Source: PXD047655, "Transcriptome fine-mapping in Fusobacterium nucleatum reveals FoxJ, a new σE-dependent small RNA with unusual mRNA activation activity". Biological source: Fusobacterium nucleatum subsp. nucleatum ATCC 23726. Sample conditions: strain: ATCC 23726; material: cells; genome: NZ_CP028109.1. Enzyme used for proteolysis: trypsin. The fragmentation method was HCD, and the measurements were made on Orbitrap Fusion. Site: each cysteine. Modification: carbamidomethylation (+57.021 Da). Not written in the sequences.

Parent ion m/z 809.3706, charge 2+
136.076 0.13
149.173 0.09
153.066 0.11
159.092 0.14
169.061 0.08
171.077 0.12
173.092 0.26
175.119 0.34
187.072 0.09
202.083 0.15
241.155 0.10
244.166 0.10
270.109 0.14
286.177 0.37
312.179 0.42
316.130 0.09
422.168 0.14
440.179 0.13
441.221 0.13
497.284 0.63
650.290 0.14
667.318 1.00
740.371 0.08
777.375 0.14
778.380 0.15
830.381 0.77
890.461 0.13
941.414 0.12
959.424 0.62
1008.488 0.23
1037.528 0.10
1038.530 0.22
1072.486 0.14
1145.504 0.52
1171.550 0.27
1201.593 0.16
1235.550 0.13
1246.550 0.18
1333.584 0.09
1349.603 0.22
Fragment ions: b2 (202.083) | y6 (777.375) | imm. Y (136.076) | y7 (890.461) | y8 (1037.528)
Peptide: NSSEYFLSEREEK (90%)
Modified residues: none
Calculated mass: 1616.7318 Da
Error: -3.2 ppm
Explained intensity: 7%
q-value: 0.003
Protein match: DNA repair protein RadA (radA, D5RC68)
Residues: 271-283
Taxon: Fusobacterium nucleatum
Precursor neutral mass: 1616.727 Da